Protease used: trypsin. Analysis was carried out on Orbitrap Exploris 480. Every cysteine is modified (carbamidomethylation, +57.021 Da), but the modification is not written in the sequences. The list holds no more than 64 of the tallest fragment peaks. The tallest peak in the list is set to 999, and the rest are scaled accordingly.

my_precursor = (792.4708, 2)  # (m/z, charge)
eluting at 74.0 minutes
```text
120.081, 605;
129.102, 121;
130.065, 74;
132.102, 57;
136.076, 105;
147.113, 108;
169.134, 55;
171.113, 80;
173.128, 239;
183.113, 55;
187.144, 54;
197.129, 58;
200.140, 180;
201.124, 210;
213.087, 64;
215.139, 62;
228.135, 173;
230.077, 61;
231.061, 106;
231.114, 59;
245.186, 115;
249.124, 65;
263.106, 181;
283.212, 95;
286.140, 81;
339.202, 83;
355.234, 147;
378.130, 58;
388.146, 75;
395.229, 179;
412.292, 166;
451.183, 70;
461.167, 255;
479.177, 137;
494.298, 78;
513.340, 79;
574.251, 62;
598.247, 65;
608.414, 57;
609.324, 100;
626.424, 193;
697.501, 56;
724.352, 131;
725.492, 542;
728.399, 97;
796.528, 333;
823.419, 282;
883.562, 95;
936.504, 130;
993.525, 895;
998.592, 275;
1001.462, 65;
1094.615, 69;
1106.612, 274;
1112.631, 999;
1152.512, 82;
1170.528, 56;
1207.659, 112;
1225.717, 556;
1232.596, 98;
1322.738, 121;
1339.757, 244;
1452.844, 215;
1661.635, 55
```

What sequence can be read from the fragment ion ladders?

The precursor ion at m/z 792.4708 carries charge 2+, so its neutral mass is 1582.927 Da.

Start at 1.007 (a proton) and follow the b series from the N-terminus:
b(n) 412.292: +411.285 = a gap (residues unknown)
b(n) 513.340: +101.048 = T
b(n) 626.424: +113.084 = L/I
b(n) 725.492: +99.068 = V
b(n) 796.528: +71.036 = A
b(n) 883.562: +87.034 = S
b(n) 998.592: +115.030 = D
b(n) 1112.631: +114.039 = N
b(n) 1225.717: +113.086 = L/I
b(n) 1339.757: +114.040 = N
b(n) 1452.844: +113.087 = L/I
Gap between the last b ion and the whole peptide (MH+, less water): 113.08 = L/I

These singly charged ions give only part of the sequence: [411.285]TLVASDNLNLL. Each L may be isoleucine.

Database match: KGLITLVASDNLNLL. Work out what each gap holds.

KGLI accounts for the 411.285 gap (calc. 411.285).
Calculated mass 1582.929 Da; observed 1582.927 Da.

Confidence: almost certain, 99%
Peak assignments:
  132.102 y(1)
  245.186 y(2)
  388.146 int(ASDN)
  412.292 b(4)
  513.340 b(5)
  608.414 b(6)-H2O
  626.424 b(6)
  697.501 a(7)
  725.492 b(7)
  796.528 b(8)
  883.562 b(9)
  998.592 b(10)
  1094.615 b(11)-H2O
  1112.631 b(11)
  1225.717 b(12)
  1322.738 b(13)-NH3
  1339.757 b(13)
  1452.844 b(14)